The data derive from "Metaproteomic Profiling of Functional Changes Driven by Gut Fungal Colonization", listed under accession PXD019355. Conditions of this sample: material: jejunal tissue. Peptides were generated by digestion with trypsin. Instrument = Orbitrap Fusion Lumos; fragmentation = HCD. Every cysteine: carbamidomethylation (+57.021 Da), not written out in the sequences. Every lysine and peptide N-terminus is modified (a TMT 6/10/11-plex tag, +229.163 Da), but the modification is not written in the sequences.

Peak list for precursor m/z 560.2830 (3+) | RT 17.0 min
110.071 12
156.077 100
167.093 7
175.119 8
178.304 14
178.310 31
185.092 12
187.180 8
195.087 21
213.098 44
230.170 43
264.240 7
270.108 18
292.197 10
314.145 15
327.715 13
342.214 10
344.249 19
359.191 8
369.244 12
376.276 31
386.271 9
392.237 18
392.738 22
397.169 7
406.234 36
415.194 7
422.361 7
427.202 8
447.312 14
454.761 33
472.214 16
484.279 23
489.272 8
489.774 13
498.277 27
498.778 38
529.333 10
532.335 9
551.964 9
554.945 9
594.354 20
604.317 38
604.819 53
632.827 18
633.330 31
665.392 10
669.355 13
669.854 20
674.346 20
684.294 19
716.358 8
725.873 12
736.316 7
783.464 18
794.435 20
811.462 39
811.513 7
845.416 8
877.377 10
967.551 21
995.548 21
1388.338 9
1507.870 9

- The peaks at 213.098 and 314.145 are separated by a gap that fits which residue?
  A gap of 101.047 fits threonine (T), residue mass 101.048.

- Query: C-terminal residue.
  Histidine, i.e. H.

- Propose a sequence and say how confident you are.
  RPGAAEPSPDGTTGH
Certainty: 0.99
Other contenders: none

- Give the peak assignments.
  {"110.071": "immonium H", "156.077": "y1", "185.092": "int PS", "195.087": "y2-H2O", "213.098": "y2", "230.170": "cleaved tag", "270.108": "int PDG", "314.145": "y3", "386.271": "b1", "397.169": "int PSPD", "406.234": "b6^2", "415.194": "y4", "454.761": "b7^2", "472.214": "y5", "489.272": "b8-H2O^2", "498.277": "b8^2", "594.354": "b4-NH3", "604.317": "b10^2", "604.819": "b10^2 isotope", "632.827": "b11^2", "665.392": "b5-NH3", "674.346": "b12-H2O^2", "684.294": "y7", "783.464": "a6", "794.435": "b6-NH3", "811.462": "b6", "967.551": "a8", "995.548": "b8"}

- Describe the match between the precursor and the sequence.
  The expected m/z is 560.2831, making the error -0.1 ppm.

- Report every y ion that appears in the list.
  y1, y2, y3, y4, y5 and y7.